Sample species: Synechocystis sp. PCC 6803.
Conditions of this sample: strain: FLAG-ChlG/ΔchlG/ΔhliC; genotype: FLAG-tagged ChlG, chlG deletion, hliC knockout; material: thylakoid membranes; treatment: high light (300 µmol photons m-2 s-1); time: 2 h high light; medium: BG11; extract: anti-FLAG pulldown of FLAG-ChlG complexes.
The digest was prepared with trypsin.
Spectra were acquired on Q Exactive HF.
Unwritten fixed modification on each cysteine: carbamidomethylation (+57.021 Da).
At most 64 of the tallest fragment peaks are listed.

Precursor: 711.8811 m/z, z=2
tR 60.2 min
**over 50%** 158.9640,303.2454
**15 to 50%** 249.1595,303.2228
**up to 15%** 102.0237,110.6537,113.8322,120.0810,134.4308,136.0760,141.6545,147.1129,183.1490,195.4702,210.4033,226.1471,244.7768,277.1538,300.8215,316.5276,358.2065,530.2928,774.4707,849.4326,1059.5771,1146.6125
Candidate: LYSPLEAM[+15.9949]ELLK (confidence 90%)
PTMs: oxidation on M8
Calculated monoisotopic mass: 1421.7476 Da
Error: +0.0 ppm
Intensity explained: 24%
Protein match: Large ribosomal subunit protein uL1 (rplA, P36236)
Identified fragments: imm. Y = 136.08; y1 = 147.11; a2 = 249.16; b2 = 277.15; y9++ = 530.29; y7 = 849.43; y9 = 1059.58; y10 = 1146.61